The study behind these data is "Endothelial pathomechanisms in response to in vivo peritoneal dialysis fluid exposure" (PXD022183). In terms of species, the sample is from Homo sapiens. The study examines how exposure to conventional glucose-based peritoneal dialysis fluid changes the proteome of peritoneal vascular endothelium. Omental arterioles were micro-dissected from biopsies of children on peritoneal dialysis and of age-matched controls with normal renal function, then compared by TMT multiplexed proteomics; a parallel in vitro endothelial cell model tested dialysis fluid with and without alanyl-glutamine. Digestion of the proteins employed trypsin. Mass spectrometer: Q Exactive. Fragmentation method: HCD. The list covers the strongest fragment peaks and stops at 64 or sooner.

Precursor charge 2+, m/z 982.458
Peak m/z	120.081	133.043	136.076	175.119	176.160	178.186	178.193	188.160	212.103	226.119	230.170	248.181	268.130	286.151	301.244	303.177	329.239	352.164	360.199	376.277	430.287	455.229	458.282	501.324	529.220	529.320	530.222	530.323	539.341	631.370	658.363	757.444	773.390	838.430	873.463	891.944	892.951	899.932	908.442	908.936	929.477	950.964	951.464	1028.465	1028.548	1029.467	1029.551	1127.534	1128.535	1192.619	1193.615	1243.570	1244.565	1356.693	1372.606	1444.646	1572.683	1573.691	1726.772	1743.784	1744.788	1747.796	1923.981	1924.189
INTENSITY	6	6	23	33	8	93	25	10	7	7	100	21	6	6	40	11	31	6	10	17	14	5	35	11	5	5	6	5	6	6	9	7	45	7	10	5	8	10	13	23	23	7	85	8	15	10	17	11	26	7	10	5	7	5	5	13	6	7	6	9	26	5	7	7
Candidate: [TMT6plex]-VEAEDVGVYYC[Carbamidomethyl]M[Oxidation]QR (confidence 99%)
Molecular formula: C81[13C]4H131N20[15N]O28S2 | Calculated mass: 1962.9018 Da | Cleavages seen: 9 of 13 | Protein: Immunoglobulin kappa variable 2-40 (IGKV2-40, A0A087WW87) | Residues: 104-117 | Species: Homo sapiens | Order taken from the database: V6-G7, Y9-M12
Ions assigned: y1 at 175.12 | y2 at 303.18 | b1 at 329.24 | b2 at 458.28 | b3 at 529.32 | b4 at 658.36 | b5 at 773.39 | b7 at 929.48 | b8 at 1028.55 | y2-NH3 at 286.15 | y8-CH4SO at 1028.47 | y9-CH4SO at 1127.53 | a1 at 301.24 | a2 at 430.29 | a3 at 501.32 | immonium C(cam) at 133.04 | immonium Y at 136.08 | cleaved tag at 230.17 | y8-CH4SO M+1 at 1029.47 | b8 M+1 at 1029.55